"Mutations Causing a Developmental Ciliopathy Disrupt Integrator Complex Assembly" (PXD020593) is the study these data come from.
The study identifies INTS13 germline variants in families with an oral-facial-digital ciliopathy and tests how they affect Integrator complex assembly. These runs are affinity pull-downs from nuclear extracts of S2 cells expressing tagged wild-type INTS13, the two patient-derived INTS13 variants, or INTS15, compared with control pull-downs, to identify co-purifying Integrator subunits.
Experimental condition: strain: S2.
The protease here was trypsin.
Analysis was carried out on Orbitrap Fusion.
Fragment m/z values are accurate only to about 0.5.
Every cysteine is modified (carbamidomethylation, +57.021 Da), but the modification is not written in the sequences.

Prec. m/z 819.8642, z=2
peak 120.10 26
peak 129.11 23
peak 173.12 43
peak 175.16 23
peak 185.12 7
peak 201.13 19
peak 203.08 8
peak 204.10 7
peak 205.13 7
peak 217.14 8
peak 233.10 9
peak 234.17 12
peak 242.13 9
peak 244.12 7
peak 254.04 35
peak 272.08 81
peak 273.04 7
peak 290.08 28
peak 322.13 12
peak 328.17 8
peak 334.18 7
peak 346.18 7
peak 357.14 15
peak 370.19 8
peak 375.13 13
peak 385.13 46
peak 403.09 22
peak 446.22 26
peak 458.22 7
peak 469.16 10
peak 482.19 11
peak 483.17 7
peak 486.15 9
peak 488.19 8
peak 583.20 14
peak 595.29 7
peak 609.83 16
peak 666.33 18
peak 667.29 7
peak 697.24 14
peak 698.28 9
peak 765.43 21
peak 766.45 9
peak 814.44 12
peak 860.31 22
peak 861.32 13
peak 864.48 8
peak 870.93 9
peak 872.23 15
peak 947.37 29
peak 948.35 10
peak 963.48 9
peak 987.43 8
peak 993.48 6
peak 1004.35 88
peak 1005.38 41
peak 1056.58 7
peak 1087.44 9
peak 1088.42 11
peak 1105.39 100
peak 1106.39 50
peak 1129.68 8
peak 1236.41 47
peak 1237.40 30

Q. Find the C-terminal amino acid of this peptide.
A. R (arginine).

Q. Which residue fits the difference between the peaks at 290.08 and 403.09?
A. Subtraction gives 113.01, which matches the residue mass of leucine or isoleucine (L/I) (113.08).

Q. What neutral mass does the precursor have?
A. 1637.714 Da, i.e. (m/z − 1.00728) × 2.

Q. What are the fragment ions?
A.
- y1 +R, 175.16
- y2 +F, 322.13
- y3 +F, 469.16
- y4 +N, 583.20
- y5 +N, 697.24
- y6 +Y, 860.31
- y7 +S, 947.37
- y8 +G, 1004.35
- y9 +T, 1105.39
- y10 +M, 1236.41
- b2 +DS, 203.08
- b3 +S, 290.08
- b4 +I, 403.09
- y8-17, 987.43
- y9-18, 1087.44
- y9-17, 1088.42
- y10-18^2, 609.83
- y11-18^2, 666.33
- b2-18, 185.12
- b3-18, 272.08
- b4-18, 385.13
- a4, 375.13
- F immonium, 120.10
- y6 iso1, 861.32
- y7 iso1, 948.35
- y8 iso1, 1005.38
- y9 iso1, 1106.39
- y10 iso1, 1237.40

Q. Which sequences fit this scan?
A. DSSIMTGSYNNFFR (0.99)

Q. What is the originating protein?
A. Protein phosphatase PP2A 55 kDa regulatory subunit (tws, P36872, Drosophila melanogaster), residues 407 to 420 (shared; other genes: 1).

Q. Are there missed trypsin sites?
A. The peptide contains none.

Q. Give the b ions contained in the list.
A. b2, b3 and b4.